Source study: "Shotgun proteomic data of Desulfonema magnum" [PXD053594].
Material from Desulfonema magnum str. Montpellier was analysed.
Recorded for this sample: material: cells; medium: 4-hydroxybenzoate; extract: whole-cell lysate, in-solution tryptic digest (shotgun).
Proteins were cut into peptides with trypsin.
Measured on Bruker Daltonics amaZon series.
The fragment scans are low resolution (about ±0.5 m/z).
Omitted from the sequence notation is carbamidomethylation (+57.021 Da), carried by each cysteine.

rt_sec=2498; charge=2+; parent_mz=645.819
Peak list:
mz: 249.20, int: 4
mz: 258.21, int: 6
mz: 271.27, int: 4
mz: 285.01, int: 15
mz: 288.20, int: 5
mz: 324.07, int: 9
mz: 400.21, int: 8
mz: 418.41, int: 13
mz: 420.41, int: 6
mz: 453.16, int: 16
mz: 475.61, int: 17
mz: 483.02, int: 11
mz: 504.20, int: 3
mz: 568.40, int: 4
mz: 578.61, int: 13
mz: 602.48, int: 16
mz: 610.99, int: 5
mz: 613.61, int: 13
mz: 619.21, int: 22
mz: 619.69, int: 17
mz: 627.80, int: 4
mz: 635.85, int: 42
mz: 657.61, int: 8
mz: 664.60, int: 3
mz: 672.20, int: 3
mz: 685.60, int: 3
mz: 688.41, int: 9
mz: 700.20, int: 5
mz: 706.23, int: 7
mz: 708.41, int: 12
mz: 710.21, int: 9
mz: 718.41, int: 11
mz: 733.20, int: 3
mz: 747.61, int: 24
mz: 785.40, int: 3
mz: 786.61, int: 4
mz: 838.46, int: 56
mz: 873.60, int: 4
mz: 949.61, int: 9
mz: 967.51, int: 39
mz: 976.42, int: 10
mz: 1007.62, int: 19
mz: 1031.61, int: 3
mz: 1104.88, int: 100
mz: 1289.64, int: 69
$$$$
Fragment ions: 1104.88 is y9 | 838.46 is y7 | 967.51 is y8 | 453.16 is b4 | 602.48 is y10(2+) | 418.41 is y4 | 710.21 is b6 | 324.07 is b3 | 949.61 is y8-H2O | 400.21 is y4-H2O | 873.60 is b7 | 1031.61 is b9
Proposed sequence: SVHEPCYTGLK 0.99
Molecular formula: C56H87N15O18S; Calculated monoisotopic mass: 1289.6074 Da; Protein: ATP synthase subunit alpha (atpA, A0A975BXY0); Protein's organism: Desulfonema magnum; Neutral mass: 1289.623 Da